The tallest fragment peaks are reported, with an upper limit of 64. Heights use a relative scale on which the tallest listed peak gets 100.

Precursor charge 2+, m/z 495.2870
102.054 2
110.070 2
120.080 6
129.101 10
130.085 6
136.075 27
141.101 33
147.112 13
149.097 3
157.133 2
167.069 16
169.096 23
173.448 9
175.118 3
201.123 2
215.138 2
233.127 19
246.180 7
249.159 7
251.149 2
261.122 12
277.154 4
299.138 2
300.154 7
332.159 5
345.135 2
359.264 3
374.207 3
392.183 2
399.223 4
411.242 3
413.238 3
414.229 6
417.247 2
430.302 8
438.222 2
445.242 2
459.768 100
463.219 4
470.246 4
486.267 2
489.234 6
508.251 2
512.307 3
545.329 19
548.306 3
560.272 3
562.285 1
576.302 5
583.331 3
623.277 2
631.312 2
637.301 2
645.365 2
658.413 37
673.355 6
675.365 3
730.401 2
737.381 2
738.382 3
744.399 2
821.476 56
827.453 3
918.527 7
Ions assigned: 147.11 -> y1; 246.18 -> y2; 359.26 -> y3; 430.30 -> y4; 545.33 -> y5; 658.41 -> y6; 821.48 -> y7; 411.24 -> y7^2; 918.53 -> y8; 459.77 -> y8^2; 169.10 -> b2; 332.16 -> b3; 445.24 -> b4; 560.27 -> b5; 631.31 -> b6; 744.40 -> b7; 129.10 -> y1-H2O; 130.09 -> y1-NH3; 141.10 -> a2; 417.25 -> a4; 233.13 -> int. PY-CO; 249.16 -> int. YL-CO; 261.12 -> int. PY; 277.15 -> int. YL; 300.15 -> int. LDA; 374.21 -> int. PYL; 392.18 -> int. YLD; 399.22 -> int. DALV; 413.24 -> int. LDAL; 463.22 -> int. YLDA; 489.23 -> int. PYLD; 673.36 -> int. PYLDAL; 136.08 -> immonium Y
Putative IDs:
#1 APYLDALVK, probability 99%
PTMs: none; Formula: C47H76N10O13; Monoisotopic mass: 988.5593 Da; Explained intensity: 82%; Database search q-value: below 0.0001; Precursor neutral mass: 988.559 Da; Residues the ladder does not order: none

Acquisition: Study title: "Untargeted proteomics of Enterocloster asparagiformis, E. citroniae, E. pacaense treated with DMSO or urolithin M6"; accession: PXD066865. Conditions of this sample: material: cell lysate; treatment: vehicle (DMSO); time: 4 h. The digest was prepared with trypsin. Data were collected on Orbitrap Fusion.